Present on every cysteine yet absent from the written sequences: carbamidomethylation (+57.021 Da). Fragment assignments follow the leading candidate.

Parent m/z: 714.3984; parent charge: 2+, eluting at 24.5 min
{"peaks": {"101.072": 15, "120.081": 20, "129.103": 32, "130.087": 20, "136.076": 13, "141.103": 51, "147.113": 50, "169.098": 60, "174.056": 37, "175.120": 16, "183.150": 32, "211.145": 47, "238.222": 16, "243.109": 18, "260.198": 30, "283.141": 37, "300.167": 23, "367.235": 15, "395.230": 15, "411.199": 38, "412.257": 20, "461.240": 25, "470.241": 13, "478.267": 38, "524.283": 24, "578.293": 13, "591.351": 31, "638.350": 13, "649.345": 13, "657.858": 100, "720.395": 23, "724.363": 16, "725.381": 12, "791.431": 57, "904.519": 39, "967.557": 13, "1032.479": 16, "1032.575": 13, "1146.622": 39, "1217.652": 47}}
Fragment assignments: 147.11 -> y1 +K; 260.20 -> y2 +L; 478.27 -> y3 +W[Dioxidation]; 591.35 -> y4 +L; 720.40 -> y5 +E; 791.43 -> y6 +A; 904.52 -> y7 +L; 1032.58 -> y8 +Q; 1146.62 -> y9 +N; 1217.65 -> y10 +A; 657.86 -> y11++ +P; 211.15 -> b2 +IP; 524.28 -> b5 +ANQ; 129.10 -> y1-H2O; 130.09 -> y1-NH3; 461.24 -> y3-NH3; 649.35 -> y11-NH3++; 183.15 -> a2; 141.10 -> PA-CO internal; 169.10 -> PA internal; 243.11 -> NQ internal; 283.14 -> PAN internal; 411.20 -> PANQ internal; 101.07 -> imm Q
Potential peptides:
- IPANQLAELW[Dioxidation]LK (high)
Modifications: dioxidation on W10
Chemical formula: C66H106N16O19
Calculated mass: 1426.7820 Da
Precursor mass error: +0.2 ppm
Matched intensity: 76%
Cleavages seen: 11 of 11
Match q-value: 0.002
Organism: Homo sapiens
Precursor neutral mass: 1426.782 Da
Residues whose order the peaks leave open: none

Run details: Sample from Homo sapiens. Recorded for this sample: material: skin; fraction: lower gel band. The digestion used trypsin. Acquired on Orbitrap Eclipse with HCD.